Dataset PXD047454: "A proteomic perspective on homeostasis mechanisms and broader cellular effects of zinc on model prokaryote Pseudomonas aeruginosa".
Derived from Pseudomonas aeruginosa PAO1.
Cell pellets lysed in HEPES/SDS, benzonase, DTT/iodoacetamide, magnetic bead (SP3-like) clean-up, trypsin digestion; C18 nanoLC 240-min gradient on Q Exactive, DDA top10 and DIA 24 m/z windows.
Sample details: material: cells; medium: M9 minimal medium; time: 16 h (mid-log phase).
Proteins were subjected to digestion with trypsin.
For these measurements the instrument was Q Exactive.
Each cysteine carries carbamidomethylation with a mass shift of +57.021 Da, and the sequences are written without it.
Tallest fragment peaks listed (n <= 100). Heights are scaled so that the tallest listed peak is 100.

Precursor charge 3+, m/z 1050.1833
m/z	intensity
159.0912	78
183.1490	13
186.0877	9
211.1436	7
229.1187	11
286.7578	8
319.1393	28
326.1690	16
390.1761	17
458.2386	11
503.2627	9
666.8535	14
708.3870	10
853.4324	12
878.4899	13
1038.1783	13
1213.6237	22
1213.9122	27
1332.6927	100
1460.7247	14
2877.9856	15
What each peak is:
y6+ 708.3870
y8+ +GL 878.4899
y12+ 1332.6927
y12++ 666.8535
b3+ +FGN 319.1393
b4+ +A 390.1761
b5+ +I 503.2627
int(PL-CO) 183.1490
int(NA) 186.0877
int(PL) 211.1436
int(ID) 229.1187
int(PLD) 326.1690
immonium W 159.0912
Possible sequences:
1. FGNAIIDDWEGQVNAWPLDEGLIDYVAK - 0.60
2. anything else - 0.40
Neutral mass: 3147.528 Da